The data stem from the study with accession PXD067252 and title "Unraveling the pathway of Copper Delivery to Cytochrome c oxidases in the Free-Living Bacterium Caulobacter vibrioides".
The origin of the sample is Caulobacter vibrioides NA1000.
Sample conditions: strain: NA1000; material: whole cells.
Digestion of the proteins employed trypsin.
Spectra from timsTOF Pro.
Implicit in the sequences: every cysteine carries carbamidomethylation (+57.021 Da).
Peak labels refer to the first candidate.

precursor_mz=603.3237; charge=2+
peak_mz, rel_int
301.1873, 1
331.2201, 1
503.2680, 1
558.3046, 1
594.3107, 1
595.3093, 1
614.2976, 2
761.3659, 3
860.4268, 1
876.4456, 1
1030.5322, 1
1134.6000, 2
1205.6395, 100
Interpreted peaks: 331.2201 y2 +RR, 503.2680 y4 +GD, 1134.6000 y10, 614.2976 y5-NH3, 761.3659 y6-NH3, 860.4268 y7-NH3, 1030.5322 y9-NH3, 594.3107 parent-H2O++, 1205.6395 parent
Leading candidate: ASGLVFQGDRR
Confidence in the match: very likely
Lower-ranked matches: none
Modifications: none
Molecular formula: C51H84N18O16
Calculated monoisotopic mass: 1204.6313 Da
Cleavages seen: 3 of 10
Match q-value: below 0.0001
From protein: AcrB-family cation/multidrug efflux pump (CCNA_02809, A0A0H3CBK5)
Protein's organism: Caulobacter vibrioides
Order taken from the database: S2-Q7, G8-D9